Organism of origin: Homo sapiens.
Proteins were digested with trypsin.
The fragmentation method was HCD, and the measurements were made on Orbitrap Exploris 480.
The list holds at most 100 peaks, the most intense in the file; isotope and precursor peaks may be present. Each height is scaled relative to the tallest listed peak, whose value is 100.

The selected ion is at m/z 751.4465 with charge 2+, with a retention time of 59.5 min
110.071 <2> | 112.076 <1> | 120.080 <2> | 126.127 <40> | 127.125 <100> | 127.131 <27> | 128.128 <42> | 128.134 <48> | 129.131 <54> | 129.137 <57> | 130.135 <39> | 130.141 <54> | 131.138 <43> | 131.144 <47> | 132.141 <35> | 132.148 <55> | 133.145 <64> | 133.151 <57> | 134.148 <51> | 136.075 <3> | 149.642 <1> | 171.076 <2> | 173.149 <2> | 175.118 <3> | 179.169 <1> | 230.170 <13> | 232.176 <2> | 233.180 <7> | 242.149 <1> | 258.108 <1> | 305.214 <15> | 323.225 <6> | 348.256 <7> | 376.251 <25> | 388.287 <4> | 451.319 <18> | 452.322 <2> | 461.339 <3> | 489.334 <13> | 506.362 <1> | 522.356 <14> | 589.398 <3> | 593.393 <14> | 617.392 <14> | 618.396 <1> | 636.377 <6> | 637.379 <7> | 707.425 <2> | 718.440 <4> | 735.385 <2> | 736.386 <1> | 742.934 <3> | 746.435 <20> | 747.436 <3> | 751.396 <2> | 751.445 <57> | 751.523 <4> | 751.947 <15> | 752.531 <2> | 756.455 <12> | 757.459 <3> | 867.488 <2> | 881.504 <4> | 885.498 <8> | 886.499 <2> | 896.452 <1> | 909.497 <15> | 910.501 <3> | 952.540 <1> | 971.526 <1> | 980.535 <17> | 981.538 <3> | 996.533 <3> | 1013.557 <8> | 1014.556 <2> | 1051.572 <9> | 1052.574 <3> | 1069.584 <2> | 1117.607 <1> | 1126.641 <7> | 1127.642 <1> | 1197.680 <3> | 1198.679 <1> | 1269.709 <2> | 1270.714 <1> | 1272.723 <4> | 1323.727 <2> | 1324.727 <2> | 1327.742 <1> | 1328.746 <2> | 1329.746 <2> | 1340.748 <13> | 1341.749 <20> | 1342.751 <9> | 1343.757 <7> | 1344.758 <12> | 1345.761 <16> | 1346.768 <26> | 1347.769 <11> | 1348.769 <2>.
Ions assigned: 126.127 (tag reporter), 127.125 (tag reporter), 127.131 (tag reporter), 128.128 (tag reporter), 128.134 (tag reporter), 129.131 (tag reporter), 129.137 (tag reporter), 130.135 (tag reporter), 130.141 (tag reporter), 131.138 (tag reporter), 131.144 (tag reporter), 132.141 (tag reporter), 132.148 (tag reporter), 133.145 (tag reporter), 133.151 (tag reporter), 134.148 (tag reporter), 136.075 (imm. Y), 242.149 (int(LQ)), 258.108 (int(QE)), 305.214 (intact tag), 348.256 (a1), 376.251 (b1), 451.319 (y1), 452.322 (y1 isotope), 461.339 (a2), 489.334 (b2), 522.356 (y2), 589.398 (a3), 593.393 (y3), 617.392 (b3), 618.396 (b3 isotope), 718.440 (a4), 742.934 (precursor-NH3++), 746.435 (b4), 747.436 (b4 isotope), 751.445 (precursor++), 751.947 (precursor++ isotope), 756.455 (y4), 757.459 (y4 isotope), 867.488 (y5-H2O), 881.504 (a5), 885.498 (y5), 886.499 (y5 isotope), 909.497 (b5), 910.501 (b5 isotope), 952.540 (a6), 980.535 (b6), 981.538 (b6 isotope), 996.533 (y6-NH3), 1013.557 (y6), 1014.556 (y6 isotope), 1051.572 (b7), 1052.574 (b7 isotope), 1126.641 (y7), 1127.642 (y7 isotope)
Peptide call: [TMTpro]-ALQEYAAK[TMTpro]
P(correct): 0.99
Mods: a TMTpro tag on the N-terminus and a TMTpro tag on K8
Precursor error: -0.8 ppm
Matched intensity: 84%
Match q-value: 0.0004
Protein match: Complement component C6 (C6, P13671)
Protein's organism: Homo sapiens
Measured neutral mass: 1500.878 Da
Stretches of unproven order: none